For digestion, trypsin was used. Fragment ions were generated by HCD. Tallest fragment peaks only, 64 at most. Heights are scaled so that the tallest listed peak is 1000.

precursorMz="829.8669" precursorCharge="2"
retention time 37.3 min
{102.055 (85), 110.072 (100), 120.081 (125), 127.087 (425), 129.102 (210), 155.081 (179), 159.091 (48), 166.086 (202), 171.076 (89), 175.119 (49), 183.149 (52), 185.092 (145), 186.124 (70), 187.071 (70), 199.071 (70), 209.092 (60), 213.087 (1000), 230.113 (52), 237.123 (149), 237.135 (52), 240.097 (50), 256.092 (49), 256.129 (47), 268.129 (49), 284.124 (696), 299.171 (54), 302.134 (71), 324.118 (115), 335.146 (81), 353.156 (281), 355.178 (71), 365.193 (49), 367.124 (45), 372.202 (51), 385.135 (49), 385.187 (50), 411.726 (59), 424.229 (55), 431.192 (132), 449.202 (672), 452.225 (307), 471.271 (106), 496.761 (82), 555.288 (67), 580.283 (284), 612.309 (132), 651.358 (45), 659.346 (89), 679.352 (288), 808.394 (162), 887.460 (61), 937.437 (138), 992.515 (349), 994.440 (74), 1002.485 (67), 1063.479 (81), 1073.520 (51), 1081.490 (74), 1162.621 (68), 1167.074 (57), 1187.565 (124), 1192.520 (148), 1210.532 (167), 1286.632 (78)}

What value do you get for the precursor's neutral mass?
Neutral mass = 2 × (m/z − 1.00728) = 1657.719 Da.

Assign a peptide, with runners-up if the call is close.
SQHVQVEEGSEPDAF - 0.99

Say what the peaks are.
166.09 -> y1; 237.12 -> y2; 449.20 -> y4; 353.16 -> b3; 452.23 -> b4; 580.28 -> b5; 679.35 -> b6; 808.39 -> b7; 937.44 -> b8; 1081.49 -> b10; 1210.53 -> b11; 431.19 -> y4-18; 199.07 -> b2-17; 335.15 -> b3-18; 1063.48 -> b10-18; 1192.52 -> b11-18; 424.23 -> a4; 651.36 -> a6; 284.12 -> int(PDA); 365.19 -> int(QHV); 102.06 -> imm. E; 110.07 -> imm. H; 120.08 -> imm. F

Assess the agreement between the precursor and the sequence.
Against the calculated m/z of 829.8683, the error is -1.7 ppm.